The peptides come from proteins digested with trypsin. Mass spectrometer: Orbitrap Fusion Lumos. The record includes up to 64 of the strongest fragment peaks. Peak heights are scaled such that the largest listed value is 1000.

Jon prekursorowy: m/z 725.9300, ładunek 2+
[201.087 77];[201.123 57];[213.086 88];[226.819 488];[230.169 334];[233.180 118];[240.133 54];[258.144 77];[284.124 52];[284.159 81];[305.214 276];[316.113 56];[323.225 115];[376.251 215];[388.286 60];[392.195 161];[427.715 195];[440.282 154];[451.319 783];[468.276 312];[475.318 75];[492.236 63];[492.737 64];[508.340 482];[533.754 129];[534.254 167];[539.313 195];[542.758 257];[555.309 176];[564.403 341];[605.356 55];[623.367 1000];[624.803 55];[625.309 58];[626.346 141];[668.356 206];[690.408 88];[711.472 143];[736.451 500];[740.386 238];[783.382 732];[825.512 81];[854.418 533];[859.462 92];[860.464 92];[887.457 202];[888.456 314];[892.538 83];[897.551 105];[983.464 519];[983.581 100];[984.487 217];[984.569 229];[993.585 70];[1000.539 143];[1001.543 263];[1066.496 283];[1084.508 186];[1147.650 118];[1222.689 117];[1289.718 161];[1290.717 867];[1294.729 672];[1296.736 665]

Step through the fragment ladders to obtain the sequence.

Taking the precursor at m/z 725.9300 with its charge of 2+, we get a neutral mass of 1449.845 Da.

Here is the y series, read from the C-terminus and starting from water plus a proton (19.018):
y1 451.319: +432.301 = K(+304.21)
y2 564.403: +113.084 = L/I
y3 711.472: +147.069 = F
y4 825.512: +114.040 = N
y6 983.581: +158.069 = tentatively A + S, or G + T, order unknown
Step from the final y ion to the whole peptide (MH+): 467.27 = Y with the terminal +304.21

b series from the N-terminal end, starting value H+ (1.007):
b1 468.276: +467.269 = Y with the terminal +304.21
b2 555.309: +87.033 = S
b3 626.346: +71.037 = A
b4 740.386: +114.040 = N
b5 887.457: +147.071 = F
b6 1000.539: +113.082 = L/I
From the last b ion to the whole peptide (MH+ - H2O): 432.30 = K(+304.21)

We match the spectrum to [TMTpro]-YSANFLK[TMTpro], calculated mass 1449.848 Da. These steps cannot tell L from I.

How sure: 99%
Marked peaks: cleaved tag (305.214); a1+ (440.282); y1+ (451.319); b1+ (468.276); b2+ (555.309); y2+ (564.403); b3+ (626.346); y3+ (711.472); b4+ (740.386); y4+ (825.512); a5+ (859.462); a5+ isotope (860.464); b5+ (887.457); y6+ (983.581); b6+ (1000.539)